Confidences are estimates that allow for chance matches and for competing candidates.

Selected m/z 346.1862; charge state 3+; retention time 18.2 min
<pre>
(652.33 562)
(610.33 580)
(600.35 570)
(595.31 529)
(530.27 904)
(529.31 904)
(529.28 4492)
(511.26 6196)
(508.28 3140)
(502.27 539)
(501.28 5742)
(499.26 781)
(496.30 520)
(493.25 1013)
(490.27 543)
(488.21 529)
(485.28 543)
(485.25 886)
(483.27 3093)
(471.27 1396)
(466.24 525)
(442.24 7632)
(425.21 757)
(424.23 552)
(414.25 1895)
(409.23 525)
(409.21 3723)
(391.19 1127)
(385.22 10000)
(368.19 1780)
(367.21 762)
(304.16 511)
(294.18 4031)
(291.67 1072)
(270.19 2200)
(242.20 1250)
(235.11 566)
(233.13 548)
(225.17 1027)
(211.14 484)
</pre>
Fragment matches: 242.20 (a2), 294.18 (y2), 367.21 (b3-H2O), 368.19 (b3-NH3), 385.22 (b3), 391.19 (y3-H2O), 409.21 (y3), 414.25 (a4), 425.21 (b4-NH3), 442.24 (b4), 490.27 (y4-H2O), 501.28 (a5), 508.28 (y4), 511.26 (b5-H2O), 529.28 (b5), 595.31 (y5), 610.33 (b6-H2O), 652.33 (y6)
Likeliest peptide: RLDGSVDFK, firm, 99%
Theoretical neutral mass: 1035.5349 Da
Bonds covered: 5 of 8
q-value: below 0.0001
Residues the ladder does not order: R1-D3, F8-K9

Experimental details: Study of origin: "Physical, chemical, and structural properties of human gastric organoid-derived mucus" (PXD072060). The study's record names Homo sapiens and Sus scrofa domesticus. Mucus proteins digested with S-Trap; nanoLC on a μPAC column (water/80% acetonitrile, 0.1% formic acid, 95 min gradient) with a Vanquish Neo coupled to a timsTOF Pro in PASEF mode. Cleavage enzyme: trypsin. Instrument = Bruker Daltonics timsTOF series.